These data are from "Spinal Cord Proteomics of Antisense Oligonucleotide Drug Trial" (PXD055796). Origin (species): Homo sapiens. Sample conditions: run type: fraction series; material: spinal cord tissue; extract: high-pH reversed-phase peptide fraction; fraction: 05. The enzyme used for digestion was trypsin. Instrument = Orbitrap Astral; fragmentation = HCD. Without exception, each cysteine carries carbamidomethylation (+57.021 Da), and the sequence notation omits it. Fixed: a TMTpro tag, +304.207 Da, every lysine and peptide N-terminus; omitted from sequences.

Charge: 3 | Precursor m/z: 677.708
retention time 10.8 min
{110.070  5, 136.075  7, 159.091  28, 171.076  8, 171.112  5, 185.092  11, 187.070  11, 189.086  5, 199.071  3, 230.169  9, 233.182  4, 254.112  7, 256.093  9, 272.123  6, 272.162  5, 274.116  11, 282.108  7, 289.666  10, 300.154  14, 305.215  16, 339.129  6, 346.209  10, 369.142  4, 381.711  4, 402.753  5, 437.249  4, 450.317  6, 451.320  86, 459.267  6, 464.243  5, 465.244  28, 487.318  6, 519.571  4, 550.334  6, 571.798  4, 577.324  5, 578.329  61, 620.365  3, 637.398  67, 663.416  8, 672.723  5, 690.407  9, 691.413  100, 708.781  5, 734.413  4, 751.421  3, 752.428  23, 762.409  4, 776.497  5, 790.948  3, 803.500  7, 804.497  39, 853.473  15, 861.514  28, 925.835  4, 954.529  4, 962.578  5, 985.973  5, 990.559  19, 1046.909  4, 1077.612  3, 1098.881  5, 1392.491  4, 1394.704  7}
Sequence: CLLLGESTTDWK (confident, 99%)
Elemental formula: C78[13C]14H149N17[15N]4O27S; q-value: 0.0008; Neutral mass: 2030.102 Da; Order not shown by the fragments: none
Peak annotations: W immonium 159.091 | internal-ST-H2O 171.076 | internal-LG 171.112 | internal-GE 187.070 | internal-ST 189.086 | internal-LGE 300.154 | cleaved tag 305.215 | a1 437.249 | y1 451.320 | b1 465.244 | a2 550.334 | b2 578.329 | y2-NH3 620.365 | y2 637.398 | a3 663.416 | b3 691.413 | y3-H2O 734.413 | y3 752.428 | a4 776.497 | b4 804.497 | y4 853.473 | b5 861.514 | y5 954.529 | b6 990.559 | b10 1394.704